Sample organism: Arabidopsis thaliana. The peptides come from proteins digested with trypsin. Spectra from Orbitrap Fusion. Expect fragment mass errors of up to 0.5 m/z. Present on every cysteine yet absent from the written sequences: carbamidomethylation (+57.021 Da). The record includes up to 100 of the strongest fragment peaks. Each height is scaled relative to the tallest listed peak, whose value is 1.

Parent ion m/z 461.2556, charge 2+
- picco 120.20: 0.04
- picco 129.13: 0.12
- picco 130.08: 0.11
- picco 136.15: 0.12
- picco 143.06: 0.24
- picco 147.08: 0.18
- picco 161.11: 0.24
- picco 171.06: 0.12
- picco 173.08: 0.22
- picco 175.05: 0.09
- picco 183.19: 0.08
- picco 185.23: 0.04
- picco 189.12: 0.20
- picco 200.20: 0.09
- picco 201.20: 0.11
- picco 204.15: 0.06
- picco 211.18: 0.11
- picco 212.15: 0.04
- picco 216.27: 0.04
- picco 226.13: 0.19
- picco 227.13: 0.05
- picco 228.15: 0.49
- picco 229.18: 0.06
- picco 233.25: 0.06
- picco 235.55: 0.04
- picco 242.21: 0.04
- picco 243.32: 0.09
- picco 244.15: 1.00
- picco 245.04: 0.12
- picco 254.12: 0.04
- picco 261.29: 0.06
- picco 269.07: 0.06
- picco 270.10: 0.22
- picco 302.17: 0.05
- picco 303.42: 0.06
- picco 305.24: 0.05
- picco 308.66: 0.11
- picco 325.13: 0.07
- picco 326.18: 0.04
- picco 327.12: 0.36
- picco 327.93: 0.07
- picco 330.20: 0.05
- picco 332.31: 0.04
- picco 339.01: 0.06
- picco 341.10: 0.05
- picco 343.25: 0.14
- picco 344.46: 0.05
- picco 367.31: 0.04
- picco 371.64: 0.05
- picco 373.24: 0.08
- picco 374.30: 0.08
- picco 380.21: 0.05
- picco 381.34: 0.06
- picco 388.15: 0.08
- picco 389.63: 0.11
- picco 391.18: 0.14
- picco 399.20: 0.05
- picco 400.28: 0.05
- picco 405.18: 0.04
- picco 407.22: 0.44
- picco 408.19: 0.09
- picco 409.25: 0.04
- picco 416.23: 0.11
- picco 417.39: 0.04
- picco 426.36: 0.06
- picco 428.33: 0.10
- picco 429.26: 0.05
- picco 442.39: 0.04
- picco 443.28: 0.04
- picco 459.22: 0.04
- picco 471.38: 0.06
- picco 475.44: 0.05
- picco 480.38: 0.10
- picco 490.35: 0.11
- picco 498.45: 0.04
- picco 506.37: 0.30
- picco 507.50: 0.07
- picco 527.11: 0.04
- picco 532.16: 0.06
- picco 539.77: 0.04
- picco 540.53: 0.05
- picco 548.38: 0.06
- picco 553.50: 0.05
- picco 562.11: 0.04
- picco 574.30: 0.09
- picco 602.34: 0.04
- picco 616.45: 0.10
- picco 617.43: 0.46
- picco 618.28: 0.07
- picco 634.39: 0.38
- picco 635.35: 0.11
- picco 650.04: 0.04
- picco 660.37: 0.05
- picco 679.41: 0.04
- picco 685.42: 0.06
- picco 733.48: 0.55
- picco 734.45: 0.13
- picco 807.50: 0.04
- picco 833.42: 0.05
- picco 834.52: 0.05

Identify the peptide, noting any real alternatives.
1. STVQVYPK	confident

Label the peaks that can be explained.
129.13 [y(1)-H2O+] | 136.15 [imm. Y] | 147.08 [y(1)+] | 161.11 [a(2)+] | 171.06 [b(2)-H2O+] | 189.12 [b(2)+] | 226.13 [y(2)-H2O+] | 244.15 [y(2)+] | 270.10 [b(3)-H2O+] | 399.20 [b(4)-NH3+] | 407.22 [y(3)+] | 408.19 [y(3)+ M+1] | 416.23 [b(4)+] | 417.39 [b(4)+ M+1] | 506.37 [y(4)+] | 507.50 [y(4)+ M+1] | 634.39 [y(5)+] | 635.35 [y(5)+ M+1] | 660.37 [b(6)-H2O+] | 733.48 [y(6)+] | 734.45 [y(6)+ M+1]

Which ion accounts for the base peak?
For m/z 244.15, the assignment is y(2)+: the last 2 residues (PK), charge 1+.

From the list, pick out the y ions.
y1, y2, y3, y4, y5 and y6.

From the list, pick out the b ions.
b2 and b4.